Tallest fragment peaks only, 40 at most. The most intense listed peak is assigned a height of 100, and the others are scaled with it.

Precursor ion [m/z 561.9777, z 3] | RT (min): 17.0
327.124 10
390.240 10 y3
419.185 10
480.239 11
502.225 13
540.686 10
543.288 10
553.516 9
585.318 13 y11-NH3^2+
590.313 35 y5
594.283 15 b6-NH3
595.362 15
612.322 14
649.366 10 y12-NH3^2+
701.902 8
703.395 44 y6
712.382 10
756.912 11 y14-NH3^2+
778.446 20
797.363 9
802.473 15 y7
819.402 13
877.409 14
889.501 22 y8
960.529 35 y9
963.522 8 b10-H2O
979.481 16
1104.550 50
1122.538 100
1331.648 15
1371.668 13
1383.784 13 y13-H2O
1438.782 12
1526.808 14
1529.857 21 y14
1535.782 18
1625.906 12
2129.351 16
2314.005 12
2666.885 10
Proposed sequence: GPQSQLLASVIAEKSR
Confidence in the match: highly likely, 90%
PTMs: none | Backbone bonds with an ion: 7 of 15 | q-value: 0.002 | Protein match: Beta-adducin (Add2, Q05764) | Position in protein: 514-529 | Taxon: Rattus norvegicus

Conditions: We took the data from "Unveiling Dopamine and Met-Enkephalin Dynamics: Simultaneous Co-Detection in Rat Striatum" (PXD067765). The biological source of the sample is Rattus norvegicus. Sample conditions: material: striatal slice releasate; extract: C18 microbead capture. Data were acquired on peptides that had not been treated with a protease. Spectra were acquired on timsTOF Pro 2.